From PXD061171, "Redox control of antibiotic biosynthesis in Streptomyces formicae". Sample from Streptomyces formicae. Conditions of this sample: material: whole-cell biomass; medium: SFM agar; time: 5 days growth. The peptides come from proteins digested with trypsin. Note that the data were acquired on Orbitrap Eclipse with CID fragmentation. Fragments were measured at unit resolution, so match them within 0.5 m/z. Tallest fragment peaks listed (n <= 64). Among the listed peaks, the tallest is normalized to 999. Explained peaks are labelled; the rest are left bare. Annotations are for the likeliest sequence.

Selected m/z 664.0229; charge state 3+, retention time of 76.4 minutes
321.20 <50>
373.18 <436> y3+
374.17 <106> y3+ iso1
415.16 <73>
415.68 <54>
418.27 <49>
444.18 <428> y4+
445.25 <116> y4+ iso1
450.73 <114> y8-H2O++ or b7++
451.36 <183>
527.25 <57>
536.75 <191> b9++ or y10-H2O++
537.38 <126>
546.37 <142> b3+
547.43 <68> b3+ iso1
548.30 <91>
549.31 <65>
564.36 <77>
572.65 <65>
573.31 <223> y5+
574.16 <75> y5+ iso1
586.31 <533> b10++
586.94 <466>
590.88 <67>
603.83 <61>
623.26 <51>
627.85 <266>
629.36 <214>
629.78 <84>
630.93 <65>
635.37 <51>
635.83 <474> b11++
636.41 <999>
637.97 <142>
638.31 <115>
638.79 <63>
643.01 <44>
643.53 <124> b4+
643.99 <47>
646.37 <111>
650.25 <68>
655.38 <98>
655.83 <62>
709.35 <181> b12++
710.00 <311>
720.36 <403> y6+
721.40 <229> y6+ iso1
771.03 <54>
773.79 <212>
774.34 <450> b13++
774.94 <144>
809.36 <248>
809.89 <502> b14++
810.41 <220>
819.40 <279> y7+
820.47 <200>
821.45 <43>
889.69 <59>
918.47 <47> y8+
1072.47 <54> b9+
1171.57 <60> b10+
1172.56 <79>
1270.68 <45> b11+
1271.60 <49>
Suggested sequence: [TMTpro]-GALPDAAGDVVFEAPTR [firm]
PTMs: a TMTpro tag on the N-terminus
Formula: C82[13C]7H141N21[15N]2O28
Calculated mass: 1989.0492 Da
Share of listed intensity explained: 49%
Protein's organism: Streptomyces formicae
Precursor neutral mass: 1989.047 Da
Order not shown by the fragments: G1-L3, D5-D9, P15-R17